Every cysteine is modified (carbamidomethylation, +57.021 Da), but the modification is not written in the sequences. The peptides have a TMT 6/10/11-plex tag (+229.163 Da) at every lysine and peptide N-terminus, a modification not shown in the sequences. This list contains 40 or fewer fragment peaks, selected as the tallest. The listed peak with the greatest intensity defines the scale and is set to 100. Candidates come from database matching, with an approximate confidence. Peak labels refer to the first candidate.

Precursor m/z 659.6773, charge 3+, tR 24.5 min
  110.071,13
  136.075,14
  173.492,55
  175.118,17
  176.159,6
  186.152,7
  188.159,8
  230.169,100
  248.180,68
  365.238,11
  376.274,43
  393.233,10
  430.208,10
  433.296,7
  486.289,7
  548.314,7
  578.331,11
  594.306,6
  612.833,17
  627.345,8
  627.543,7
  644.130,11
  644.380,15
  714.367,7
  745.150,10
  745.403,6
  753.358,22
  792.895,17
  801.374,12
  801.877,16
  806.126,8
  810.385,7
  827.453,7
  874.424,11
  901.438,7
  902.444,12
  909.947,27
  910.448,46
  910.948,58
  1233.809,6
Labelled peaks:
  230.169 whole tag
  376.274 y1
  753.358 b5
  612.833 y6++
  792.895 y10++
  801.877 b10++ iso1
  136.075 Y immonium
  801.374 b10++
  578.331 y3
  365.238 a1
  393.233 b1
  548.314 y5++
Candidate sequences:
1. YGTSDECKSDK, probability 99%
Modifications: only the fixed ones
Elemental formula: C75[13C]12H140N17[15N]3O29S
Calculated mass: 1976.0129 Da
Precursor error: -1.5 ppm
Intensity explained: 38%
Cleavages seen: 5 of 10
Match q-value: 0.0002
Precursor neutral mass: 1976.010 Da
Order not shown by the fragments: G2-D5, C7-K8, S9-D10

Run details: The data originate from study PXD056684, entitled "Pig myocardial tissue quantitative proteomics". Sample origin: Sus scrofa domesticus. Conditions of this sample: strain: Large White; material: myocardial tissue. Protease: trypsin. Fragment spectra were generated by HCD and measured on Orbitrap Fusion.